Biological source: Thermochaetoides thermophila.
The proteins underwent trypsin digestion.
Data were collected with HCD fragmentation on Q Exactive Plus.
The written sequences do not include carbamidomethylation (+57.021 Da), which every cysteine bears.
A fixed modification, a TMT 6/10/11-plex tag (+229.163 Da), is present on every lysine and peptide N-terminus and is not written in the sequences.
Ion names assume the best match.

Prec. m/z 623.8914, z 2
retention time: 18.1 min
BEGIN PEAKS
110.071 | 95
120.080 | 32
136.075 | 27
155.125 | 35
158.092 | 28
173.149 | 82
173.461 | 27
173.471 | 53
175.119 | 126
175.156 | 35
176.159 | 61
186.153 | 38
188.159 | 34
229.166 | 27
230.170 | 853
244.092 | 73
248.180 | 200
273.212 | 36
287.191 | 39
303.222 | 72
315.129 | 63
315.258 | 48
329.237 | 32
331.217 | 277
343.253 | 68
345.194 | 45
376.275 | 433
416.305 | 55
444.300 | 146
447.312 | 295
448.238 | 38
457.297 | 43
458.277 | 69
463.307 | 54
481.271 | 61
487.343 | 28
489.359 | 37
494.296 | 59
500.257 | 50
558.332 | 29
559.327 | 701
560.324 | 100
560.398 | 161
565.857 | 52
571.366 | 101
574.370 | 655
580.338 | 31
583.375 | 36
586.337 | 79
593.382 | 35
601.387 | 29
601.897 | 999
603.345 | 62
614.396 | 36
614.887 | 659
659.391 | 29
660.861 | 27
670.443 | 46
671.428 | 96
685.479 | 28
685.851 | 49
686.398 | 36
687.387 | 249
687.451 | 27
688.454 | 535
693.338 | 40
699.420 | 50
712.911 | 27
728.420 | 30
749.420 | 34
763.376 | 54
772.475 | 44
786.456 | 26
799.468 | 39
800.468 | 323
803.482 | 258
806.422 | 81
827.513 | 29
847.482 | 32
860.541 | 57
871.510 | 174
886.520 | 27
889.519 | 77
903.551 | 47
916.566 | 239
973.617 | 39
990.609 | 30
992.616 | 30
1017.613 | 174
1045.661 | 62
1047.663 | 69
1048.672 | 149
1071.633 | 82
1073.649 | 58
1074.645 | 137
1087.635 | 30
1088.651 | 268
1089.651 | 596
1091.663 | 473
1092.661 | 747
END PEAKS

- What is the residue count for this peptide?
  Number of residues: 7.

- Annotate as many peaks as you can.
  intact tag (230.170) | a(1) (303.222) | b(1) (331.217) | y(1) (376.275) | a(2) (416.305) | b(2) (444.300) | y(2) (447.312) | b(3) (559.327) | y(3) (560.398) | precursor-18^2 (614.887) | a(4) (659.391) | y(4)-18 (670.443) | y(4)-17 (671.428) | b(4) (687.387) | y(4) (688.454) | a(5) (772.475) | y(5)-17 (786.456) | b(5) (800.468) | y(5) (803.482) | b(6) (871.510) | y(6) (916.566)

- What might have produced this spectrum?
  TIDQLAK (0.99)

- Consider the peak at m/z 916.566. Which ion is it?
  At m/z 916.566 the ion is y(6), which denotes the last 6 residues (IDQLAK), charge 1+.

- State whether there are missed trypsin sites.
  Missed cleavages: none.

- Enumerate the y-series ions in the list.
  y1, y2, y3, y4, y5 and y6.